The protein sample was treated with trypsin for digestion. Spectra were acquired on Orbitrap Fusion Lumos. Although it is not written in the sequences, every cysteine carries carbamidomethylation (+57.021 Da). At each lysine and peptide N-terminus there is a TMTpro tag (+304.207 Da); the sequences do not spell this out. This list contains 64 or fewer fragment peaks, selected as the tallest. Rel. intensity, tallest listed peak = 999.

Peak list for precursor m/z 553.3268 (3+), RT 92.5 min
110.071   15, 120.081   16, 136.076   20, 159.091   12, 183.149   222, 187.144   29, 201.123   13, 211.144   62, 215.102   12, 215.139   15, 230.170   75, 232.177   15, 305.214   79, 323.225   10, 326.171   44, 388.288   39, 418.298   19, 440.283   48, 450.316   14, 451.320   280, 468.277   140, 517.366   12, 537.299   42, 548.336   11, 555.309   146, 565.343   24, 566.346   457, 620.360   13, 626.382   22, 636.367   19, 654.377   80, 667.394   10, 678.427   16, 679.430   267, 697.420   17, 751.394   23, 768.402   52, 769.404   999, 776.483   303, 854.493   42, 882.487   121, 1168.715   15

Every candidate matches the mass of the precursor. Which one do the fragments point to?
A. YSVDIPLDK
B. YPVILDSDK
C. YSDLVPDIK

Answer: A

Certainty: 0.99
Peaks accounted for: b4+ at 769.404; y2+ at 566.346; y4+ at 776.483; y1+ at 451.320; y3+ at 679.430; internal IP-CO at 183.149; b2+ at 555.309; b1+ at 468.277; b5+ at 882.487; b3+ at 654.377; cleaved tag at 305.214; internal IP at 211.144; a1+ at 440.283; internal DIP at 326.171; a5+ at 854.493; b2-H2O+ at 537.299; b4-H2O+ at 751.394; a3+ at 626.382; immonium Y at 136.076; b3-H2O+ at 636.367; internal VD at 215.102; y2-H2O+ at 548.336